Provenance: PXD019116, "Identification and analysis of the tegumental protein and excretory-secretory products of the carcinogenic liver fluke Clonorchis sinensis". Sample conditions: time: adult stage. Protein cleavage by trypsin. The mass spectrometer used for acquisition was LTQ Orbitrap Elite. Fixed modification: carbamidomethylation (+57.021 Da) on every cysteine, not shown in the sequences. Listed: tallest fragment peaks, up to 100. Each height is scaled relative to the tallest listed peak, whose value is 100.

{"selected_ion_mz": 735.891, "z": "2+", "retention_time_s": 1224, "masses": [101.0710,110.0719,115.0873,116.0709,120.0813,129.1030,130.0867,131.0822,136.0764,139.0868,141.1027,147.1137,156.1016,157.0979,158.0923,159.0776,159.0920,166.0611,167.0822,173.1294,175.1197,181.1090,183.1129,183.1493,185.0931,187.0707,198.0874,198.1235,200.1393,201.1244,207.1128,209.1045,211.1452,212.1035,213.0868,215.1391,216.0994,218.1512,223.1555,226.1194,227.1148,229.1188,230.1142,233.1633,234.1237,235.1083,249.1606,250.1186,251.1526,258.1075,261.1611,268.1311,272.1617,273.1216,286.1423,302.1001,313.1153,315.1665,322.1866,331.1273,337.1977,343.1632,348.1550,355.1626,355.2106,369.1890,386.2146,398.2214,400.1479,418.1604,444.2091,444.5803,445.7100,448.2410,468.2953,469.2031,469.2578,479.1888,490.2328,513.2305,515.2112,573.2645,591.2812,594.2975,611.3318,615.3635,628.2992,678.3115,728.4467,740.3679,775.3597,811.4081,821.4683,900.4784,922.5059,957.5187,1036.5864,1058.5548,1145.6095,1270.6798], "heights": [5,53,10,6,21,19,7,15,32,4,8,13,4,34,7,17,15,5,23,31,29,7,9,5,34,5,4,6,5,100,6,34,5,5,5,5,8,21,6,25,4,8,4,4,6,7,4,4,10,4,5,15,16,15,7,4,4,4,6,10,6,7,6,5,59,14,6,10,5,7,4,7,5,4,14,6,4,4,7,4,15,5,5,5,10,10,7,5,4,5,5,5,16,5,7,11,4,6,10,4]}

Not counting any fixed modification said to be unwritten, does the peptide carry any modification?
Nope.

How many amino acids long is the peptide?
Peptide length = 14 residues.

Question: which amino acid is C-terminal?
K, lysine.

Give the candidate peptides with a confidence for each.
1. DLPSTGGDIFIHAK (prob. 99%)

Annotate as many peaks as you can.
110.07 [imm H], 120.08 [imm F], 129.10 [y1-18], 130.09 [y1-17], 147.11 [y1], 198.09 [int TGG-18], 200.14 [y2-18], 201.12 [a2], 216.10 [int TGG], 218.15 [y2], 229.12 [b2], 268.13 [int PST-18], 286.14 [int PST], 322.19 [int IHA], 331.13 [int TGGD], 337.20 [y3-18], 343.16 [int PSTG], 355.21 [y3], 398.22 [int FIH], 468.30 [y4], 469.26 [int FIHA], 515.21 [int PSTGGD], 615.36 [y5], 628.30 [b7], 728.45 [y6], 957.52 [y9], 1058.55 [y10], 1145.61 [y11]

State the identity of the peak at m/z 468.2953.
That peak, m/z 468.2953, is y4: the last 4 residues (IHAK), charge 1+.

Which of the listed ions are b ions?
b2 and b7.

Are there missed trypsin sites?
None were missed.